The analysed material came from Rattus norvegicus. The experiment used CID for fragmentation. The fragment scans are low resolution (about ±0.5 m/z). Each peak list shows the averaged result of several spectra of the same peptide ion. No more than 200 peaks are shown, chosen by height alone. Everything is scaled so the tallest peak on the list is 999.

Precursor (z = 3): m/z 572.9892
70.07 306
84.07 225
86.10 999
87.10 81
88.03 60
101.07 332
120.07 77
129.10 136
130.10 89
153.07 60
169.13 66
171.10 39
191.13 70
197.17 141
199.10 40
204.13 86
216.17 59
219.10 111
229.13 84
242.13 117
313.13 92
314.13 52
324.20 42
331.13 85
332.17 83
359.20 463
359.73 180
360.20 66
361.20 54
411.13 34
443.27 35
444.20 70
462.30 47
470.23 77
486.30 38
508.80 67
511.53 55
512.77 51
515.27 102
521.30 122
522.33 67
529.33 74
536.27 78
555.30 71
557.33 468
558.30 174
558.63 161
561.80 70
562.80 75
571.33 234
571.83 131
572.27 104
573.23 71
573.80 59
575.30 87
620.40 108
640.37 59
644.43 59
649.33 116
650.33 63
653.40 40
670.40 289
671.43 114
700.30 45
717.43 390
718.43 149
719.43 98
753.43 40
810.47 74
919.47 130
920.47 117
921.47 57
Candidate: KVESIIQSDPVFNLK
P(correct): 99%
Intensity explained: 53%; Cleavages seen: 8 of 14; Protein match: Peroxisomal acyl-coenzyme A oxidase 2 (Acox2, P97562); Protein positions: 52-66; Protein's organism: Rattus norvegicus; Order not fixed by the main ion series: K1-S4, F12-K15
Ion assignments: 521.30 (y4+), 620.40 (y5+), 717.43 (y6+), 359.20 (y6++), 919.47 (y8+), 444.20 (b4+), 557.33 (b5+), 670.40 (b6+), 443.27 (b8++), 129.10 (y1-H2O+), 242.13 (y2-H2O+), 515.27 (y9-H2O++), 653.40 (b6-NH3+), 101.07 (a1+), 529.33 (a5+), 70.07 (imm. P), 86.10 (imm. L/I), 120.07 (imm. F), 558.30 (b5+ 13C), 671.43 (b6+ 13C), 718.43 (y6+ 13C)